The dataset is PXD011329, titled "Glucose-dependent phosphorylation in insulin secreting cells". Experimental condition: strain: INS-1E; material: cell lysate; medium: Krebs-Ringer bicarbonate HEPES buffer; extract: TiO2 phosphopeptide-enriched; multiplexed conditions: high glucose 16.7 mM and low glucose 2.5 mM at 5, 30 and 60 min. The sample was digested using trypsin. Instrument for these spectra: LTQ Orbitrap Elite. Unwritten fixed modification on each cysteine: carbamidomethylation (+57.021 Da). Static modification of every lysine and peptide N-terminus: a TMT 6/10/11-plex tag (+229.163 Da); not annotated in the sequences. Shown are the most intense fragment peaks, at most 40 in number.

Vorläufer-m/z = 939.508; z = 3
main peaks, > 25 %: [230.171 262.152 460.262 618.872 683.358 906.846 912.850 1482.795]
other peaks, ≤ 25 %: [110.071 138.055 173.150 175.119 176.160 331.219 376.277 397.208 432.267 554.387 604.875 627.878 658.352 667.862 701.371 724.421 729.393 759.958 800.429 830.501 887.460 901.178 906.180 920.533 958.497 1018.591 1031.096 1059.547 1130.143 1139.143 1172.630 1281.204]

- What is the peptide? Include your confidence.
  TEPGS[Phospho]PVKPNVLTASAAPLADSR, 99%

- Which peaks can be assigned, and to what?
  175.12 → y1
230.17 → whole tag
262.15 → y2
331.22 → b1
397.21 → int(PLAD)
432.27 → a2
460.26 → b2
554.39 → int(PVK)
618.87 → b8-H3PO4 2+
658.35 → y6
667.86 → b8 2+
683.36 → b5-H3PO4
724.42 → b10-H3PO4 2+
729.39 → y7
800.43 → y8
830.50 → b12-H3PO4 2+
887.46 → y9
906.85 → precursor-H3PO4 3+
920.53 → y16 2+
958.50 → y10
1018.59 → y18 2+
1031.10 → b17-H3PO4 2+
1059.55 → y11
1130.14 → y21-H3PO4 2+
1172.63 → y12
1482.80 → y15

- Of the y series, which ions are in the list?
  y1, y2, y6, y7, y8, y9, y10, y11, y12, y15, y16 and y18.

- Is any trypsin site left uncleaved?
  None present.

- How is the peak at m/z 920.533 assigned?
  mz=920.533; ion=y16 2+; description=the last 16 residues (KPNVLTASAAPLADSR), charge 2+